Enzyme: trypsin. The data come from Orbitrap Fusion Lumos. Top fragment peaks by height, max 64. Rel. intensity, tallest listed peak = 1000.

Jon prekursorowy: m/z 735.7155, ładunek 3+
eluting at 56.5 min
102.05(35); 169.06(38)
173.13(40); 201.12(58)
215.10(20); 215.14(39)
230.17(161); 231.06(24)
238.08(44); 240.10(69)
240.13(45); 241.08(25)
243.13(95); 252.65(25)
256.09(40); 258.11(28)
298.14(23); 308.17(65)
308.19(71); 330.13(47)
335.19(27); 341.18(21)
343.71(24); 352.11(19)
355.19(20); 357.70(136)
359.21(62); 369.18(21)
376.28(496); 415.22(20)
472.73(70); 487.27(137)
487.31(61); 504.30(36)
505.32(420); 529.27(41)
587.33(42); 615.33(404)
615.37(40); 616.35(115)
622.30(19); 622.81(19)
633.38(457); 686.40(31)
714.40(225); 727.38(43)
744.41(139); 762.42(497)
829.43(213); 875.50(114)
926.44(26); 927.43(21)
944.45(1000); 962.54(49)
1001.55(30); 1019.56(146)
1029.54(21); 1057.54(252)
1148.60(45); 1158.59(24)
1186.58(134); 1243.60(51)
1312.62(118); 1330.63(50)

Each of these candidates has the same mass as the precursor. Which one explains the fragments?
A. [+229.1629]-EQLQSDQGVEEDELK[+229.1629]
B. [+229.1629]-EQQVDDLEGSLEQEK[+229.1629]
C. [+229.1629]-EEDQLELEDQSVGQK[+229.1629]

Answer B: [+229.1629]-EQQVDDLEGSLEQEK[+229.1629]. The b and y ions that match come to 3 for A, 18 for B and 4 for C.

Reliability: confident, 99%
Labelled peaks:
102.05,imm E
173.13,int. SL-CO
201.12,int. SL
215.10,int. VD
215.14,int. LE-CO
230.17,intact tag
231.06,int. DD
240.10,int. EQ-H2O
243.13,int. LE
258.11,int. EQ
308.19,y3-H2O²⁺
330.13,int. VDD
359.21,b1
376.28,y1
487.27,b2
487.31,y2-H2O
505.32,y2
587.33,a3
615.33,b3
615.37,y3-H2O
616.35,y3-NH3
633.38,y3
686.40,a4
714.40,b4
744.41,y4-H2O
762.42,y4
829.43,b5
875.50,y5
926.44,b6-H2O
927.43,b6-NH3
944.45,b6
962.54,y6
1001.55,y7-H2O
1019.56,y7
1029.54,a7
1057.54,b7
1148.60,y8
1158.59,a8
1186.58,b8
1243.60,b9
1312.62,b10-H2O
1330.63,b10